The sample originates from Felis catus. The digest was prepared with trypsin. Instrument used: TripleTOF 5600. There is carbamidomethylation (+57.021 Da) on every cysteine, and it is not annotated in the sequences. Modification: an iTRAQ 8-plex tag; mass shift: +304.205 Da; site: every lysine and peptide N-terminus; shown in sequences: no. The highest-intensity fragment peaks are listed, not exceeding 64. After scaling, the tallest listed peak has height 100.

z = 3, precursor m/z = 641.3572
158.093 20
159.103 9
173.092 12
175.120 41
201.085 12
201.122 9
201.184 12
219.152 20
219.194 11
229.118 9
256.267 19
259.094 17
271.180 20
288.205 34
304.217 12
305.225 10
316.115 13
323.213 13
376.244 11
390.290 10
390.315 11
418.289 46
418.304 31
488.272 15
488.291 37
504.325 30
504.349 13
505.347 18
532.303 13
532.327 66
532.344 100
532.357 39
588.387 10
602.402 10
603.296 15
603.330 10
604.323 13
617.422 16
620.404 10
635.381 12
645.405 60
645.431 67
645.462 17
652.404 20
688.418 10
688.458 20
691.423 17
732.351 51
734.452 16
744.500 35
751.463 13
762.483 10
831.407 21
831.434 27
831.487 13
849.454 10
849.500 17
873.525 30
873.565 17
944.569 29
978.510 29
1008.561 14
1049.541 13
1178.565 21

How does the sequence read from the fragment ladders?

The uncharged mass of the precursor at m/z 641.3572 (3+) is 1921.050 Da.

y series, C-terminal residue first, counted from water plus a proton (19.018):
y1 175.120: +156.102 = R
y2 288.205: +113.085 = L/I
y4 488.291: +200.086 = possibly A + E
y6 732.351: +244.060 = possibly D + E
y7 831.434: +99.083 = V
y8 978.510: +147.076 = F
y9 1049.541: +71.031 = A
y10 1178.565: +129.024 = E
Delta mass, final y ion to intact peptide (MH+): 743.49 = an unresolved gap

b fragments, read from the N-terminus, starting with one proton (1.007):
b1 418.304: +417.297 = L/I with the terminal +304.21
b2 532.344: +114.040 = N
b3 645.431: +113.087 = L/I
b4 744.500: +99.069 = V
b5 873.525: +129.025 = E
b6 944.569: +71.044 = A

These steps get as far as LNLVEAFV<gap 244.060><gap 200.086>LR, leaving the gaps open. Any L could be I.

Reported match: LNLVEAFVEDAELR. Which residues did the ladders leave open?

Gap 244.060 -> ED (244.070)
Gap 200.086 -> AE (200.080)
Total: 1921.046 Da calculated, 1921.050 Da from the precursor.

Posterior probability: 0.99
Peaks accounted for:
* 175.120 = y1
* 288.205 = y2
* 488.291 = y4
* 732.351 = y6
* 831.434 = y7
* 978.510 = y8
* 1049.541 = y9
* 1178.565 = y10
* 418.304 = b1
* 532.344 = b2
* 645.431 = b3
* 744.500 = b4
* 873.525 = b5
* 944.569 = b6
* 158.093 = y1-17
* 271.180 = y2-17
* 504.349 = a2
* 617.422 = a3
* 229.118 = int(VE)
* 316.115 = int(EDA)